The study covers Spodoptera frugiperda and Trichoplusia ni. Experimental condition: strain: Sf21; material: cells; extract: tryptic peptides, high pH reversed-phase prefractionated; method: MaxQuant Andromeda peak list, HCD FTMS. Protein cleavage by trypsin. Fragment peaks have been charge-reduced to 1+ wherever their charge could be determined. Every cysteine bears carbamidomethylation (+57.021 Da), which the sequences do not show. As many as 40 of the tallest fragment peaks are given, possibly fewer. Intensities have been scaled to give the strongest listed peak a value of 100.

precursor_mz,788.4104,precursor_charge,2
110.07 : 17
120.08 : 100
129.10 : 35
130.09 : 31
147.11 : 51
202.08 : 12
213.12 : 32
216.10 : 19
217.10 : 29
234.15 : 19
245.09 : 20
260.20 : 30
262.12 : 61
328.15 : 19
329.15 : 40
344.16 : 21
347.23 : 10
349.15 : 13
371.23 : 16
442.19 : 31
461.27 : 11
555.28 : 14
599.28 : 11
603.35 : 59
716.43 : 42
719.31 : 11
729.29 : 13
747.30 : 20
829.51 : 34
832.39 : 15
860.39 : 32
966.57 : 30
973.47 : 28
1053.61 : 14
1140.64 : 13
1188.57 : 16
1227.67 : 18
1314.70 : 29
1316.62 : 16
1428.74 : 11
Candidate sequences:
1. FNSSSSHLISQQIK (very high, 99%)
Mods: none
Chemical formula: C68H110N20O23
Error: +0.6 ppm
Explained intensity: 79%
Bond coverage: 12 of 13
Precursor neutral mass: 1574.806 Da
Residues the ladder does not order: S10-Q11
Fragment matches:
| m/z | ion |
|---|---|
| 110.07 | immonium H |
| 120.08 | immonium F |
| 129.10 | y1-H2O |
| 130.09 | y1-NH3 |
| 147.11 | y1 |
| 202.08 | int(NS) |
| 216.10 | int(SQ) |
| 245.09 | b2-NH3 |
| 260.20 | y2 |
| 262.12 | b2 |
| 344.16 | int(SQQ) |
| 349.15 | b3 |
| 371.23 | y3-NH3 |
| 603.35 | y5 |
| 716.43 | y6 |
| 719.31 | a7 |
| 729.29 | b7-H2O |
| 747.30 | b7 |
| 829.51 | y7 |
| 832.39 | a8 |
| 860.39 | b8 |
| 966.57 | y8 |
| 973.47 | b9 |
| 1053.61 | y9 |
| 1140.64 | y10 |
| 1188.57 | b11 |
| 1227.67 | y11 |
| 1314.70 | y12 |
| 1316.62 | b12 |
| 1428.74 | y13 |